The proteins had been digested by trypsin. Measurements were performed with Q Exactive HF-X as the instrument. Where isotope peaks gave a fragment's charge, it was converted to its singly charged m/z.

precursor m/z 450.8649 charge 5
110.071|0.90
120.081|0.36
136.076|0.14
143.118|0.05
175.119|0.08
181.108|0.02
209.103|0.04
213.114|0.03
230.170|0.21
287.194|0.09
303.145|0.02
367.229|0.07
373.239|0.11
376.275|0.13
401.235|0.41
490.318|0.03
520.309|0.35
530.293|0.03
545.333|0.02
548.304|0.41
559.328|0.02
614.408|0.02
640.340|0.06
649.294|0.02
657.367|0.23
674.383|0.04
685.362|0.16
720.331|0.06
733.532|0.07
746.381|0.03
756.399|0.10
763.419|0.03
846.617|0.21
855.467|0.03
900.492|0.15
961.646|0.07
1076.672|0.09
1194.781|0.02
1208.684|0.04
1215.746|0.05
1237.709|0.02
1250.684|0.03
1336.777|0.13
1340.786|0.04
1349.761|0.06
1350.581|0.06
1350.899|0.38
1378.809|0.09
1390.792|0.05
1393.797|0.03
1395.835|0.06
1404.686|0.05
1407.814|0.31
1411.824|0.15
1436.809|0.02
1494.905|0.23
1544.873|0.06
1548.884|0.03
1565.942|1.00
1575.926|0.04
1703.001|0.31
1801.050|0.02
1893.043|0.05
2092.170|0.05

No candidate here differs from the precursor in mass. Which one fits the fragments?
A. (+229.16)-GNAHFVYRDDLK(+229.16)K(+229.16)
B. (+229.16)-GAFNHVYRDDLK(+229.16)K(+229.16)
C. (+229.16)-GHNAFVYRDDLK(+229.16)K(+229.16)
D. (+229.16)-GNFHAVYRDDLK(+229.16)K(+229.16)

D.

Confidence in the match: 99%
Marked peaks: y1 (376.275) | y2 (733.532) | y3 (846.617) | y4 (961.646) | y5 (1076.672) | y7 (1395.835) | y8 (1494.905) | y9 (1565.942) | y10 (1703.001) | b1 (287.194) | b2 (401.235) | b3 (548.304) | b4 (685.362) | b5 (756.399) | b6 (855.467) | b10 (1404.686) | y6-NH3 (1215.746) | y7-NH3 (1378.809) | b3-H2O (530.293) | a2 (373.239) | a3 (520.309) | a4 (657.367) | internal-HA-CO (181.108) | internal-HA (209.103) | imm H (110.071) | imm F (120.081) | imm Y (136.076) | intact tag (230.170)